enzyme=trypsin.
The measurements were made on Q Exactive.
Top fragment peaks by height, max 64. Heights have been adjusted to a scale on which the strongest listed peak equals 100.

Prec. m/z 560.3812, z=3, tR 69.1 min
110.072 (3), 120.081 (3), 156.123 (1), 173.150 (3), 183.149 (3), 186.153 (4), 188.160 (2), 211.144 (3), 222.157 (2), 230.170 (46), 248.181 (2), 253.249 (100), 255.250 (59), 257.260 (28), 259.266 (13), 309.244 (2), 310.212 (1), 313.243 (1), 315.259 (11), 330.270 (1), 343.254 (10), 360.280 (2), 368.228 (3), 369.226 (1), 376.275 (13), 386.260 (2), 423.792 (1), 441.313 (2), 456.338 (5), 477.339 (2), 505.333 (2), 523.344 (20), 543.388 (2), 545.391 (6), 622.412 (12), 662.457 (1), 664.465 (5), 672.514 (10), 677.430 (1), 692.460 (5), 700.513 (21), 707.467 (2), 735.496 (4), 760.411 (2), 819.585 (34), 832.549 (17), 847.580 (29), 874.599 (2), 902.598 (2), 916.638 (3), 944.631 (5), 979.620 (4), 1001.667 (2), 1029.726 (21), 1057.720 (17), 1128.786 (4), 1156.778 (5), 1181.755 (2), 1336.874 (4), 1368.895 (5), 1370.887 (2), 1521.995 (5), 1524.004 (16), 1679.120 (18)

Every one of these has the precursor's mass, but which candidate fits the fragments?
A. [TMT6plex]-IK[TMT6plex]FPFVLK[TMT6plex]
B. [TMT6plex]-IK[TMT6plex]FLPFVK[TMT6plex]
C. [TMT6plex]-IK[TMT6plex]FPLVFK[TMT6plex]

The answer is C. Matched b and y ions per candidate: 9 for A, 9 for B and 13 for C.

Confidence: 99%
Peak annotations: imm. F at 120.081; cleaved tag at 230.170; int(PLV) at 310.212; a1 at 315.259; b1 at 343.254; y1 at 376.275; y2-H2O at 505.333; y2 at 523.344; y3 at 622.412; a2 at 672.514; b2 at 700.513; y4 at 735.496; a3 at 819.585; y5 at 832.549; b3 at 847.580; a4 at 916.638; b4 at 944.631; y6 at 979.620; a5 at 1029.726; b5 at 1057.720; a6 at 1128.786; b6 at 1156.778; y7 at 1336.874; precursor at 1679.120